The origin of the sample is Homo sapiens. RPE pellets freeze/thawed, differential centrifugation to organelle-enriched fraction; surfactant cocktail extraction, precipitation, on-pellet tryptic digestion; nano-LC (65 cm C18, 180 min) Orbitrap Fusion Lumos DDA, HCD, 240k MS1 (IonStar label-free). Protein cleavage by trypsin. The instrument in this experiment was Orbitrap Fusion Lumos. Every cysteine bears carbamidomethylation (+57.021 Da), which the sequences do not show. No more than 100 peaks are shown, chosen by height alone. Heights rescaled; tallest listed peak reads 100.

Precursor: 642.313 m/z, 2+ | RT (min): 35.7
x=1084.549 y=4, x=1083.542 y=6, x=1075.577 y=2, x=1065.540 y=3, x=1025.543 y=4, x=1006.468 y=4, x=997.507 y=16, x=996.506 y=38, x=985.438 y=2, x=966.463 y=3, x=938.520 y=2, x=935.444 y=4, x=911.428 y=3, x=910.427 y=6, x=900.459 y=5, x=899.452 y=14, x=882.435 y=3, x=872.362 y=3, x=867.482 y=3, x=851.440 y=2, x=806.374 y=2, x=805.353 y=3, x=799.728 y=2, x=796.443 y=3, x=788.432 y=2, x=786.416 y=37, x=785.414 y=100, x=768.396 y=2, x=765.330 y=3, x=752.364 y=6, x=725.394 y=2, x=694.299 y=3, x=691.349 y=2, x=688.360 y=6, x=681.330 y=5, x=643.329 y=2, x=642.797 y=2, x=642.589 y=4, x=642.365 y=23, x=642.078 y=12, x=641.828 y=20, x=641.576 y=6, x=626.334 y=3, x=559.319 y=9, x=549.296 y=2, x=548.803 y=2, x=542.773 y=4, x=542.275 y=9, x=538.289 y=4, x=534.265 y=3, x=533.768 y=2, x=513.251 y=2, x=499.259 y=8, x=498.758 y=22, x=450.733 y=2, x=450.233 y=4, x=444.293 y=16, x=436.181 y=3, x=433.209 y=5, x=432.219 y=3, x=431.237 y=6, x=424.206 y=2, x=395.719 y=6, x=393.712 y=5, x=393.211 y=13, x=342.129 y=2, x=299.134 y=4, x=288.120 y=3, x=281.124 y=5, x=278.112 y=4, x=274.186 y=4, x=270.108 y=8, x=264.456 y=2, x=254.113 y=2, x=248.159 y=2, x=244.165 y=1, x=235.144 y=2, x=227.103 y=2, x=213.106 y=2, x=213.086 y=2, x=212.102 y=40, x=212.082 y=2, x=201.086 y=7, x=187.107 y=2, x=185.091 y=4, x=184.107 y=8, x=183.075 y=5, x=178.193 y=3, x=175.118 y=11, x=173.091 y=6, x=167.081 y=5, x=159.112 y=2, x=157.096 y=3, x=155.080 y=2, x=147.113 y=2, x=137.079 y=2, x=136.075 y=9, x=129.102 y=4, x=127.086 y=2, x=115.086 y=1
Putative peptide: EASPNPEDGIVR
Est. probability: 99%
Mods: none; Molecular formula: C53H86N16O21; Explained intensity: 67%; Protein match: Plexin-B2 (PLXNB2, O15031); Protein's organism: Homo sapiens; Neutral mass: 1282.611 Da
Fragment annotation: internal-SP-CO 157.096, internal-SP-H2O 167.081, a2 173.091, y1 175.118, b2-H2O 183.075, internal-PN-CO 184.107, internal-SP 185.091, b2 201.086, internal-PN 212.102, internal-PN iso1 213.106, internal-PE 227.103, b3-H2O 270.108, y2 274.186, internal-SPN-H2O 281.124, b3 288.120, internal-SPN 299.134, internal-PED 342.129, y7^2 393.211, y7^2 iso1 393.712, y4 444.293, y8^2 450.233, y8^2 iso1 450.733, y9^2 498.758, y9^2 iso1 499.259, y10^2 542.275, y10^2 iso1 542.773, y5 559.319, y6 688.360, y7-NH3 768.396, y7 785.414, y7 iso1 786.416, y8-NH3 882.435, y8 899.452, y8 iso1 900.459, y9 996.506, y9 iso1 997.507, y10-H2O 1065.540, y10 1083.542, y10 iso1 1084.549